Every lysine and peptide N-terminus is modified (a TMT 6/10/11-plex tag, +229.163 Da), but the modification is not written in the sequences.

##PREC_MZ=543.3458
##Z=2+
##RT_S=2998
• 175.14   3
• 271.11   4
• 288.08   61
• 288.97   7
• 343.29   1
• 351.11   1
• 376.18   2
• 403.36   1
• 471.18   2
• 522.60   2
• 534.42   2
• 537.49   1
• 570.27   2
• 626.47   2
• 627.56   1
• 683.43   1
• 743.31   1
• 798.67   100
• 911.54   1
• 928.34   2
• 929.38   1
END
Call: LQVLDLR, 50%; or LQVIDIR, 50%
Leucine and isoleucine cannot be told apart here.
Precursor neutral mass: 1084.677 Da
Peak annotations (first sequence): 175.14 [y1], 271.11 [y2-NH3], 288.08 [y2], 683.43 [b4], 798.67 [b5], 911.54 [b6]

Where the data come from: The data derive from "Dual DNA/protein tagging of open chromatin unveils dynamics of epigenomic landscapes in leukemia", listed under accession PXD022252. Derived from Homo sapiens. Sample conditions: material: nuclear lysate; extract: streptavidin enrichment of biotin-tagged chromatin proteins. The protease here was trypsin. These are CID spectra acquired on LTQ Orbitrap. Fragment masses are of low resolution, good to about 0.5 m/z.